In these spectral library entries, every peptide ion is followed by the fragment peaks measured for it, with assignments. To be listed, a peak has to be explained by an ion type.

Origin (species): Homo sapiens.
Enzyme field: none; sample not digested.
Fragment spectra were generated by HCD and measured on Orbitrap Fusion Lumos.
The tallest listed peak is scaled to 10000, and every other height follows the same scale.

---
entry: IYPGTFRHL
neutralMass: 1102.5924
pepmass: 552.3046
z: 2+
mz_values: [120.081, 132.102, 136.076, 155.082, 249.160, 277.154, 328.188, 365.704, 405.224, 414.230, 495.761, 559.300, 572.330, 673.379, 696.356, 712.392, 730.400, 810.428, 827.453]
intensity_values: [319, 248, 2223, 394, 3633, 737, 223, 270, 1880, 10000, 1093, 404, 326, 987, 413, 212, 2932, 396, 9287]
assignment: ["imm(F)", "y1", "imm(Y)", "internal PG", "a2", "b2", "y5-H2O^2+", "y6^2+", "y7-H2O^2+", "y7^2+", "y8^2+", "internal PGTFR", "y4", "y5", "internal PGTFRH", "y6-H2O", "y6", "y7-NH3", "y7"]
ID confidence: very high, 99%

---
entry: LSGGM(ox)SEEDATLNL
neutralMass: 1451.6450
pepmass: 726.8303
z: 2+
mz_values: [132.102, 173.129, 201.123, 215.139, 228.134, 229.118, 246.145, 349.119, 462.202, 678.277, 807.319, 904.332, 922.344, 975.371, 993.383, 1076.419, 1094.435, 1322.549]
intensity_values: [1007, 1035, 1786, 1659, 4326, 6641, 6704, 905, 1226, 1342, 1719, 905, 5400, 2155, 3208, 10000, 2632, 1175]
assignment: ["y1", "a2", "b2", "internal TL", "y2-H2O", "y2-NH3", "y2", "internal SGGM(ox)", "b5", "b7", "b8", "b9-H2O", "b9", "b10-H2O", "b10", "b11-H2O", "b11", "y13-NH3"]
ID confidence: very high, 99%

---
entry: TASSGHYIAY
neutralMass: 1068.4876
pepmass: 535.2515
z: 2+
mz_values: [110.071, 136.076, 145.097, 155.081, 173.092, 182.081, 242.114, 253.118, 369.153, 541.239, 686.293, 704.300, 817.384, 888.420, 897.411]
intensity_values: [1165, 6177, 10000, 1304, 4250, 9663, 1293, 3313, 1221, 1155, 1348, 4031, 3396, 2761, 4077]
assignment: ["imm(H)", "imm(Y)", "a2", "b2-H2O", "b2", "y1", "b3-H2O", "y2", "internal SSGH", "b6", "b7-H2O", "b7", "b8", "b9", "y8"]
ID confidence: very high, 99%

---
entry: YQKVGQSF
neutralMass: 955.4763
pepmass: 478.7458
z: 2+
mz_values: [120.081, 136.076, 166.086, 186.087, 235.107, 253.118, 275.102, 285.156, 292.129, 356.228, 372.190, 413.251, 537.268, 648.336, 665.362, 704.373, 775.410, 776.394, 791.404, 793.420]
intensity_values: [1599, 10000, 2421, 465, 380, 2344, 794, 451, 1812, 422, 467, 497, 358, 656, 5791, 334, 830, 3091, 404, 1638]
assignment: ["imm(F)", "imm(Y)", "y1", "internal GQ", "y2-H2O", "y2", "b2-NH3", "internal VGQ", "b2", "internal QKV", "internal VGQS", "internal QKVG", "y5", "y6-NH3", "y6", "b6", "y7-H2O", "y7-NH3", "b7", "y7"]
ID confidence: very high, 99%